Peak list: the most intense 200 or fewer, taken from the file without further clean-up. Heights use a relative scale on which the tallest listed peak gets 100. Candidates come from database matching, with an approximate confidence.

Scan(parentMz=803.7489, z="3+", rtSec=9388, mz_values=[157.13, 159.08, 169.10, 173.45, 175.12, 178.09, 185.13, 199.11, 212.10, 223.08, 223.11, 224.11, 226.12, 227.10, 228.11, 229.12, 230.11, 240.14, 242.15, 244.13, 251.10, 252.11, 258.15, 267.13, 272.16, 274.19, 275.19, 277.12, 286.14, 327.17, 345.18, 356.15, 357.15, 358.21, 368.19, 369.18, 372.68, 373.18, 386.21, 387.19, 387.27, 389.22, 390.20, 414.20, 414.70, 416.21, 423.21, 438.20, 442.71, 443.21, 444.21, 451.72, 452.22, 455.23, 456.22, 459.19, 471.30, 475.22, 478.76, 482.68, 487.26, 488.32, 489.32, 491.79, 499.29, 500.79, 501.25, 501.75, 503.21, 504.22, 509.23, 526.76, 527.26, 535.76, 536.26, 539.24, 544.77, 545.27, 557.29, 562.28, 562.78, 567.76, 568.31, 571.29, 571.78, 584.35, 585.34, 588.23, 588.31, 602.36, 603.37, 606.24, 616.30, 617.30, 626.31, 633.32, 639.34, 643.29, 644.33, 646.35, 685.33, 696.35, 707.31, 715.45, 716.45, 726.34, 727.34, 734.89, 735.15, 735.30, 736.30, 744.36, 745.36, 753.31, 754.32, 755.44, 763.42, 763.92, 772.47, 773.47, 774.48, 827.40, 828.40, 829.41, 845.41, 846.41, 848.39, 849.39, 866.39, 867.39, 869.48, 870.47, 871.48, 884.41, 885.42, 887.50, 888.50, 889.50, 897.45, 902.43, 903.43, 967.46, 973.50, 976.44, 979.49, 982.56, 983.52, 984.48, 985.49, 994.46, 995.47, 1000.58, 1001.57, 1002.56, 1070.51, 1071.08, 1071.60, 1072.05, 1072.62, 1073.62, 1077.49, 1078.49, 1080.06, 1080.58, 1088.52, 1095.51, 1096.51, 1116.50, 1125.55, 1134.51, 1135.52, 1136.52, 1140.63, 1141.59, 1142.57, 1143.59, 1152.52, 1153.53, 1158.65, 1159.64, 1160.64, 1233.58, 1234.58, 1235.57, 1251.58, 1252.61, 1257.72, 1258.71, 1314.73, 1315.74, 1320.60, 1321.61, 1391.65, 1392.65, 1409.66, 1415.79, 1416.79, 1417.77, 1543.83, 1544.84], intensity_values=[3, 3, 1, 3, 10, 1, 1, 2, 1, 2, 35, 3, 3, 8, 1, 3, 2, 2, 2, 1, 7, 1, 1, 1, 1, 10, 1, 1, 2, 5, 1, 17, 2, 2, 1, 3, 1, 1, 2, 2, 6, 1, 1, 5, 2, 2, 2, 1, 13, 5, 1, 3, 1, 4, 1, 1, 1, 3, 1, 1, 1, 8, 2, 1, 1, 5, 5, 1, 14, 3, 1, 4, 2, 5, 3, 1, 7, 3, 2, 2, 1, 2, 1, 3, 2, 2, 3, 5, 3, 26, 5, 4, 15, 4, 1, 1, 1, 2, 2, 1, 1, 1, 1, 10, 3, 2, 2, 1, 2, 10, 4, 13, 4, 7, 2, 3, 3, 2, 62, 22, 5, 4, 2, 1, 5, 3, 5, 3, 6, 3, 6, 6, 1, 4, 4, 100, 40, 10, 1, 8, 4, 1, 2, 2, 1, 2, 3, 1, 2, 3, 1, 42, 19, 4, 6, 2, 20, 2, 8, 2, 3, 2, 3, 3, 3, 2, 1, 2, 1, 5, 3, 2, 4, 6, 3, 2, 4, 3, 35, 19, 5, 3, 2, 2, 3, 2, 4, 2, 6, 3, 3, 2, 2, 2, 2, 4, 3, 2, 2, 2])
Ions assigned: int AI-CO 157.13, int TG 159.08, y1 175.12, int AI 185.13, int PE-CO 199.11, int QT-H2O 212.10, a2 223.11, a2 M+1 224.11, int GVS-H2O 226.12, int PE 227.10, int PE M+1 228.11, int ID 229.12, int QT 230.11, int TGV-H2O 240.14, int IQ 242.15, int GVS 244.13, b2 251.10, b2 M+1 252.11, int TGV 258.15, int SAI 272.16, y2 274.19, y2 M+1 275.19, int EF 277.12, int IDG 286.14, int PEE 356.15, int PEE M+1 357.15, int QTGV 386.21, int SAID 387.19, y3 387.27, int FIQ 389.22, int EFI 390.20, b4-H2O 459.19, y4-NH3 471.30, y4 488.32, y4 M+1 489.32, y9-H2O^2 491.79, y9^2 500.79, int PEEF 503.21, int PEEF M+1 504.22, y5-H2O 584.35, y5-NH3 585.34, b5-H2O 588.23, y5 602.36, y5 M+1 603.37, b5 606.24, int PEEFI 616.30, int PEEFI M+1 617.30, y6 715.45, y6 M+1 716.45, b6-H2O 735.30, b6-H2O M+1 736.30, int PEEFIQ 744.36, int PEEFIQ M+1 745.36, b6 753.31, b6 M+1 754.32, y7-NH3 755.44, y15-H2O^2 763.42, y15-H2O^2 M+1 763.92, y7 772.47, y7 M+1 773.47, y7 M+2 774.48, b7-H2O 848.39, b7-H2O M+1 849.39, b7 866.39, b7 M+1 867.39, y8-H2O 869.48, y8-NH3 870.47, y8-NH3 M+1 871.48, y8 887.50, y8 M+1 888.50, y8 M+2 889.50, b8-H2O 976.44, y9-H2O 982.56, b8 994.46, y9 1000.58, b9-H2O 1077.49, b9-H2O M+1 1078.49, y20^2 1080.06, b9 1095.51, b9 M+1 1096.51, b10-H2O 1134.51, b10-H2O M+1 1135.52, b10-H2O M+2 1136.52, b10 1152.52, b10 M+1 1153.53, y11 1158.65, y11 M+1 1159.64, b11-H2O 1233.58, b11-H2O M+1 1234.58, y12 1257.72, y12 M+1 1258.71, y13 1314.73, y13 M+1 1315.74, b12-H2O 1320.60, b12-H2O M+1 1321.61, b13-H2O 1391.65, b13-H2O M+1 1392.65, b13 1409.66, y14 1415.79, y14 M+1 1416.79, y15 1543.83, y15 M+1 1544.84
Best hit: SYPEEFIQTGVSAIDGLNTLVR
Certainty: almost certain, 99%
Mods: none
Chemical formula: C107H169N27O36
Calculated mass: 2408.2224 Da
Share of listed intensity explained: 72%
Backbone bonds with an ion: 17 of 21
Stretches of unproven order: S1-Y2, P3-E5, S12-A13

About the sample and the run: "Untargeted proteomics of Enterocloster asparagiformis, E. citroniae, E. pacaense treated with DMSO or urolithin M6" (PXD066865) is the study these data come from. Study of urolithin metabolism by gut Enterocloster species. Cultures of E. asparagiformis, E. citroniae and E. pacaense were treated with urolithin M6 or DMSO vehicle, and untargeted proteomics was used to find proteins induced by the urolithin, leading to a 10-hydroxy urolithin dehydroxylase operon (uxd). Experimental condition: material: cell lysate; treatment: vehicle (DMSO); time: 4 h. The digestion used trypsin. MS/MS acquired on Orbitrap Fusion.